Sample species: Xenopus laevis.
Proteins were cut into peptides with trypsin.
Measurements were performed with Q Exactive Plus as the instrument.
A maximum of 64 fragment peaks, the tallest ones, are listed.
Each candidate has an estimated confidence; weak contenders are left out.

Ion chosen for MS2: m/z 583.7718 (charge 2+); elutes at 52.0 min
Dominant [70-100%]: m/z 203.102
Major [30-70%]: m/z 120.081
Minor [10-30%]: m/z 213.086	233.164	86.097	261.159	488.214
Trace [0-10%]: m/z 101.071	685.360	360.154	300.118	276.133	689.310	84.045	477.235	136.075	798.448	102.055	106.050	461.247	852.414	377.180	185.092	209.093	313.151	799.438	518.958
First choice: FLESPDFQPS
How sure: confident, 99%
Formula: C54H75N11O18; Calculated monoisotopic mass: 1165.5292 Da; Explained intensity: 89%; Cleavages seen: 5 of 9; Observed mass: 1165.529 Da; Specificity: one end was not made by the enzyme; Stretches of unproven order: F1-L2, E3-S4, P5-D6, F7-Q8
Annotated peaks: 203.10 is y2; 120.08 is immonium F; 213.09 is int. PD; 233.16 is a2; 86.10 is immonium L/I; 261.16 is b2; 488.21 is int. PDFQ; 101.07 is immonium Q; 360.15 is int. PDF; 300.12 is int. SPD; 276.13 is int. FQ; 689.31 is b6; 84.05 is immonium E-H2O; 477.24 is b4; 102.06 is immonium E; 106.05 is y1; 185.09 is y2-H2O; 313.15 is y3-H2O